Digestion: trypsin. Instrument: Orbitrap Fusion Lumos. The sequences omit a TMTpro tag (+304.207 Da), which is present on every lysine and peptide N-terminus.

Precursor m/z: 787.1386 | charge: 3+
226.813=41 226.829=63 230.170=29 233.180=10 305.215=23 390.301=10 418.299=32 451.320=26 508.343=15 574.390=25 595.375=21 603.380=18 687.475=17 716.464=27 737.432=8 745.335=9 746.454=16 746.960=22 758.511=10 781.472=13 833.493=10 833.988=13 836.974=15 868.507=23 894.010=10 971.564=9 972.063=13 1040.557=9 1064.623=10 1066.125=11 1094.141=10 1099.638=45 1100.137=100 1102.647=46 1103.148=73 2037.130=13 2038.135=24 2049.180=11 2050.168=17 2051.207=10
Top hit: LGVIAEKGDSSVSGK, 0.99
Modifications: only the fixed ones | Elemental formula: C85[13C]21H182N20[15N]6O32 | Theoretical neutral mass: 2358.3940 Da | Mass error: -0.0 ppm | Explained intensity: 35% | Bonds covered: 11 of 14 | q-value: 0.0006 | Protein: Probable cytochrome C-type biogenesis protein (Bd1606, Q6MMM1) | Residues: 191-205 | Organism: Bdellovibrio bacteriovorus | Neutral mass: 2358.394 Da | Termini: one end was not made by the enzyme | Residues the ladder does not order: G2-V3, E6-K7, G8-D9
Ion assignments: tag ion (305.22) | a1 (390.30) | b1 (418.30) | y1 (451.32) | y2 (508.34) | b3 (574.39) | y3 (595.38) | b4 (687.48) | b9^2 (746.45) | b9^2 M+1 (746.96) | b5 (758.51) | y5 (781.47) | b11^2 (833.49) | b11^2 M+1 (833.99) | y11^2 (836.97) | y6 (868.51) | y14^2 (971.56) | y14^2 M+1 (972.06) | y8 (1040.56)